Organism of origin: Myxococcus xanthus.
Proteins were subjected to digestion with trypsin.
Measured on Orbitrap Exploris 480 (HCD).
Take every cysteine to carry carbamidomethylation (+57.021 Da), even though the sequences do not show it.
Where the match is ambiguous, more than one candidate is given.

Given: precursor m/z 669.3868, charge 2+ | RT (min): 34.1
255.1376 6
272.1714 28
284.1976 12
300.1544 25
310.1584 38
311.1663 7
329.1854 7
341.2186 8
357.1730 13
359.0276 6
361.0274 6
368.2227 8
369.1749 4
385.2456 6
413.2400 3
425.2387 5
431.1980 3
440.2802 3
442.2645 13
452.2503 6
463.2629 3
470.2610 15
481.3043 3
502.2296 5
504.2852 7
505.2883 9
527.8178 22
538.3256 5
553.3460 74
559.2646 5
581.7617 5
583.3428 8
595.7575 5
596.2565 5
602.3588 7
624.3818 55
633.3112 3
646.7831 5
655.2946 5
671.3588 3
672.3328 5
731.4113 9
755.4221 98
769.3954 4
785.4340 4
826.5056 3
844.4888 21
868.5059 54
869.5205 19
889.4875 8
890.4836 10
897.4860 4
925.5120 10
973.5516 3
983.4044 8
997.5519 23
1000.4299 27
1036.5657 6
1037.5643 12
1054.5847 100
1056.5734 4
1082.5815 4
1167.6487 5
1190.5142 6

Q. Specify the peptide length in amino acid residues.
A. 13 residues in total.

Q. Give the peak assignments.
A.
272.1714,y2
284.1976,b3
300.1544,internal-IGE
341.2186,b4
413.2400,internal-LIGE
431.1980,internal-GEIM
442.2645,a5
452.2503,b5-H2O
470.2610,b5
553.3460,y5
583.3428,b6
624.3818,y6
755.4221,y7
868.5059,y8
997.5519,y9
1036.5657,y10-H2O
1167.6487,y11

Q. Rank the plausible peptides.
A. GLIGEIMAPAIPR [0.99]